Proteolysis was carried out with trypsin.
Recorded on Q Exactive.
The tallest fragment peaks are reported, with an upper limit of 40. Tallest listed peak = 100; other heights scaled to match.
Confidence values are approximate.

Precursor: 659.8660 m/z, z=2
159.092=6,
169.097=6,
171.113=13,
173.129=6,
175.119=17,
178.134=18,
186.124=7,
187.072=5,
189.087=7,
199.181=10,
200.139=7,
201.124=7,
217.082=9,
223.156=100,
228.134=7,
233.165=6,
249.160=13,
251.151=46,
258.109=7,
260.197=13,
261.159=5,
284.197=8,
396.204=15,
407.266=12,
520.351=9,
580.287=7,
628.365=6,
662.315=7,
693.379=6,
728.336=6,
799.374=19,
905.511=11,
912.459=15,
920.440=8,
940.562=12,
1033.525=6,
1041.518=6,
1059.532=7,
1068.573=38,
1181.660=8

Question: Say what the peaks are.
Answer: 187.072 [internal AD], 223.156 [a2], 233.165 [internal LF-CO], 251.151 [b2], 258.109 [internal ADA], 260.197 [y2], 261.159 [internal LF], 396.204 [b3-H2O], 407.266 [y3], 520.351 [y4], 728.336 [b7], 799.374 [b8], 905.511 [y9], 912.459 [b9], 1041.518 [b10-H2O], 1059.532 [b10], 1068.573 [y10], 1181.660 [y11]

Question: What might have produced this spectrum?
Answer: HIYGADAALFLK
Posterior probability: 0.99

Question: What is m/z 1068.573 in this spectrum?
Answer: The peak at m/z 1068.573 is the ion y10, which here means the last 10 residues (YGADAALFLK), charge 1+.

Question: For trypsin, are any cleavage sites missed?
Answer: There are none.

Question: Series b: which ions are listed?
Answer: b2, b7, b8, b9 and b10.

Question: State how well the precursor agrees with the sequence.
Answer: The calculated value is m/z 659.8613, and the resulting error is +7.1 ppm.